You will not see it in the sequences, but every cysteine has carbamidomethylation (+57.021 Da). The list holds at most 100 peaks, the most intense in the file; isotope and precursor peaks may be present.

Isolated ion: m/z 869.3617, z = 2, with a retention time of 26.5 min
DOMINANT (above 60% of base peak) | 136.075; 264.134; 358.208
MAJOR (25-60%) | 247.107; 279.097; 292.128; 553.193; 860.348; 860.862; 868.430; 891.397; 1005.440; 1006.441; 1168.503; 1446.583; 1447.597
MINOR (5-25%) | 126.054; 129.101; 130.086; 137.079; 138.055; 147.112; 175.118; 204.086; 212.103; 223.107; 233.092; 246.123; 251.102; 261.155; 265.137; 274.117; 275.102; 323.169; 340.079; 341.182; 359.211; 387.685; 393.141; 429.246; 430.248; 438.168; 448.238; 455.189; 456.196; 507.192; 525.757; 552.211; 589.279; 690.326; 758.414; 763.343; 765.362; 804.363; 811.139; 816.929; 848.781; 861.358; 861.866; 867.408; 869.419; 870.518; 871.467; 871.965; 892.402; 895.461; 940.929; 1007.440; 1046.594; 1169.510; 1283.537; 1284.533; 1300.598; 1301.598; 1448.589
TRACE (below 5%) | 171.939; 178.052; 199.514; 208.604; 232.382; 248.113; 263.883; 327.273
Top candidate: QYYDYNSNTCAPNK [high]
Modified residues: only the fixed ones
Chemical formula: C74H104N20O27S
Explained intensity: 74%
Bond coverage: 12 of 13
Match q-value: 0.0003
Protein: Pathogenesis-related protein (MUK42_29056, A0A9E7FR06)
Position in protein: 95-108
Stretches of unproven order: Q1-Y2
Peaks accounted for: [(147.112, "y1"), (261.155, "y2"), (358.208, "y3"), (429.246, "y4"), (589.279, "y5"), (690.326, "y6"), (804.363, "y7"), (891.397, "y8"), (1005.440, "y9"), (1168.503, "y10"), (1283.537, "y11"), (1446.583, "y12"), (292.128, "b2"), (455.189, "b3"), (129.101, "y1-H2O"), (130.086, "y1-NH3"), (341.182, "y3-NH3"), (274.117, "b2-H2O"), (275.102, "b2-NH3"), (438.168, "b3-NH3"), (552.211, "b4-H2O"), (553.193, "b4-NH3"), (264.134, "a2"), (860.348, "p-H2O(2+)"), (860.862, "p-NH3(2+)"), (212.103, "int PN"), (251.102, "int YD-CO"), (279.097, "int YD"), (393.141, "int DYN"), (136.075, "imm. Y"), (137.079, "imm. Y iso1"), (265.137, "a2 iso1"), (359.211, "y3 iso1"), (430.248, "y4 iso1"), (456.196, "b3 iso1"), (861.358, "p-NH3(2+) iso1"), (861.866, "p-NH3(2+) iso2"), (892.402, "y8 iso1"), (1006.441, "y9 iso1"), (1007.440, "y9 iso2"), (1169.510, "y10 iso1"), (1284.533, "y11 iso1"), (1447.597, "y12 iso1"), (1448.589, "y12 iso2")]

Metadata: This one is from Musa AAB Group. Fruit pulp proteomes of two plantain banana cultivars were followed from bunch emergence to maturity to study starch and sugar synthesis and breakdown. Five plants per cultivar were sampled repeatedly, one fruit per plant, at successive weeks after bunch emergence (6 to 12 weeks analysed by proteomics), combined with metabolite quantification and flux modelling. Conditions of this sample: material: fruit pulp; extract: phenol extraction, ammonium acetate precipitation, tryptic digest. Digested with trypsin. MS instrument: Q Exactive.